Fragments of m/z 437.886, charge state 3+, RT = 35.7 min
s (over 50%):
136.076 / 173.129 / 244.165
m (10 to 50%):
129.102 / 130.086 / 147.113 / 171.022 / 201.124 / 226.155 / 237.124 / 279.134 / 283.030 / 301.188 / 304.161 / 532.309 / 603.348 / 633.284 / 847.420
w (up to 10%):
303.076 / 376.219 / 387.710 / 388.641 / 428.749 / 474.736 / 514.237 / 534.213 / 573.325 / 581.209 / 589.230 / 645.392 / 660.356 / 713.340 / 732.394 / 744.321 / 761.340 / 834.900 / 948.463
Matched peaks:
147.113	y1 +K
301.188	y3 +PG
603.348	y6 +SSK
732.394	y7 +E
847.420	y8 +D
948.463	y9 +T
474.736	y9++
201.124	b2 +SL
129.102	y1-H2O
130.086	y1-NH3
173.129	a2
226.155	int. KP
136.076	immonium Y
Likeliest peptide: SLYTDESSKPGK
Chance of being right: 0.95
Other candidates: n/a
Modifications: none; Share of listed intensity explained: 55%; Bond coverage: 7 of 11; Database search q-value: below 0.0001; Organism: Homo sapiens

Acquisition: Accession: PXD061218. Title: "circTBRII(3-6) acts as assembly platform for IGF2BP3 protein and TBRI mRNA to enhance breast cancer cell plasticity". Derived from Homo sapiens. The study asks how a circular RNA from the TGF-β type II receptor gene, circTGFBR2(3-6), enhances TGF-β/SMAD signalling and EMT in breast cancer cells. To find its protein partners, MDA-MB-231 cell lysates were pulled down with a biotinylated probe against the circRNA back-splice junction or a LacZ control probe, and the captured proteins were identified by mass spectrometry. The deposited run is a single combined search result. Sample conditions: strain: MDA-MB-231; material: cell lysate; extract: RNA pull-down with biotinylated antisense probe, on-bead tryptic digest. Proteins were proteolysed with trypsin. Fragmentation was carried out by HCD, with Orbitrap Exploris 480 as the instrument.